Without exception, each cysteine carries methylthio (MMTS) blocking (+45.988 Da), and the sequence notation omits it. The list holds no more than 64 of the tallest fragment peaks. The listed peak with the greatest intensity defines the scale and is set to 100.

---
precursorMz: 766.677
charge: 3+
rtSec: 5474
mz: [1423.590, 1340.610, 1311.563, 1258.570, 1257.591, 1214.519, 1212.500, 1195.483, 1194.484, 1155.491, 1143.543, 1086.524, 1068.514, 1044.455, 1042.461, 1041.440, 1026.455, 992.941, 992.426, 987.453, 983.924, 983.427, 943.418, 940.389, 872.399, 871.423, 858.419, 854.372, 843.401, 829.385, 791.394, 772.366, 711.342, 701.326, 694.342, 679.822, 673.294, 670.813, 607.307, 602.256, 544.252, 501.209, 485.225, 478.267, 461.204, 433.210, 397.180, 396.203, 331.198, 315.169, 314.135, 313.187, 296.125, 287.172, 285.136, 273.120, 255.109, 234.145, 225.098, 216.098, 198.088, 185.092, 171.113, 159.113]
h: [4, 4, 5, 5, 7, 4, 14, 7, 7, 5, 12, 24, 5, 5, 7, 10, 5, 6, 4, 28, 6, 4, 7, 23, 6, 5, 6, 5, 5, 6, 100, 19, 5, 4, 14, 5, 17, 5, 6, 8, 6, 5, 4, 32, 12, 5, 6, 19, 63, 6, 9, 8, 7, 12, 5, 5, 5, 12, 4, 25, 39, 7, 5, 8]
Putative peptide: GSAVATSHFEVGNTCPSEFPSK
P(correct): 0.99
Could also be: n/a
PTMs: only the fixed ones; Intensity explained: 81%; Bond coverage: 15 of 21; Protein: PHD finger protein 3 (PHF3, Q92576); Residues: 1757-1778; Organism: Homo sapiens
Explained peaks: 171.11 int AV; 185.09 int PS; 198.09 b3-H2O+; 216.10 b3+; 225.10 int SH; 234.15 y2+; 255.11 int GNT-H2O; 273.12 int GNT; 285.14 int HF; 287.17 a4+; 296.13 int PSE-H2O; 313.19 y3-H2O+; 314.14 int PSE; 315.17 b4+; 331.20 y3+; 396.20 y7++; 433.21 int FEVG; 461.20 int PSEF; 478.27 y4+; 485.23 b10-H2O++; 501.21 int SHFE; 607.31 y5+; 670.81 b14-H2O++; 679.82 b14++; 694.34 y6+; 711.34 b8+; 791.39 y7+; 858.42 b9+; 940.39 y8+; 983.43 y18-H2O++; 983.92 y18-NH3++; 987.45 b10+; 992.43 y18++; 1041.44 y9+; 1068.51 b11-H2O+; 1086.52 b11+; 1143.54 b12+; 1155.49 y10+; 1194.48 y11-H2O+; 1195.48 y11-NH3+; 1212.50 y11+; 1257.59 b13+; 1311.56 y12+; 1423.59 y13-NH3+

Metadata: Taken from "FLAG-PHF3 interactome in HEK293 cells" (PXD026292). Sampled organism(s): Homo sapiens. Experimental condition: strain: HEK293T; material: cells (anti-FLAG immunoprecipitate); time: 48 h after transfection; extract: glycine eluate, trypsin digest. For digestion, trypsin was used. Acquisition: HCD on Q Exactive.